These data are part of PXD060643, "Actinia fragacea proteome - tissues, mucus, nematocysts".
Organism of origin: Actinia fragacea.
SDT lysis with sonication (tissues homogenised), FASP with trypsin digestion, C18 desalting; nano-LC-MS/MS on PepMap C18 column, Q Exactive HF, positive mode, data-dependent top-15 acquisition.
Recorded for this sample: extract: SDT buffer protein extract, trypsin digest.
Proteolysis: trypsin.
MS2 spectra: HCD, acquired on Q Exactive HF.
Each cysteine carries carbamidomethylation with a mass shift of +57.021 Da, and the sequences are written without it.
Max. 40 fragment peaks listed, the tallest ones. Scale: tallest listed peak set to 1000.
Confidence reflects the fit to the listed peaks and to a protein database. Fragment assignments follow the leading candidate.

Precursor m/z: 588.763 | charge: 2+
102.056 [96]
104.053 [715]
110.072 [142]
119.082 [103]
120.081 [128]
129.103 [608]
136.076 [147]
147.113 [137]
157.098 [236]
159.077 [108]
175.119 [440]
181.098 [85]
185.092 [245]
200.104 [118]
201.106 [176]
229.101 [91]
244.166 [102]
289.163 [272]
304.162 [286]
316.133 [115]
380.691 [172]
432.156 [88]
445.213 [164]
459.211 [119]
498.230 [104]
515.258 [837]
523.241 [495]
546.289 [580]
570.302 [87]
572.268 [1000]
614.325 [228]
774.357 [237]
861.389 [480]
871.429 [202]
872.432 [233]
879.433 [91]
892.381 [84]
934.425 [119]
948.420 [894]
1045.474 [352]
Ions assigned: 175.119 -> y1+; 289.163 -> y2+; 515.258 -> y4+; 614.325 -> y5+; 774.357 -> y6+; 861.389 -> y7+; 948.420 -> y8+; 1045.474 -> y9+; 523.241 -> y9++; 229.101 -> b2+; 316.133 -> b3+; 498.230 -> y4-NH3+; 201.106 -> a2+; 157.098 -> int PS-CO; 185.092 -> int PS; 432.156 -> int PSSC; 102.056 -> imm. E; 104.053 -> imm. M
Rank 1: MPSSCVPENR
Estimated confidence: almost certain
Other candidates: none in contention
Modified residues: only the fixed ones
Elemental formula: C46H77N15O17S2
Share of listed intensity explained: 56%
Backbone bonds with an ion: 8 of 9
Order taken from the database: P7-E8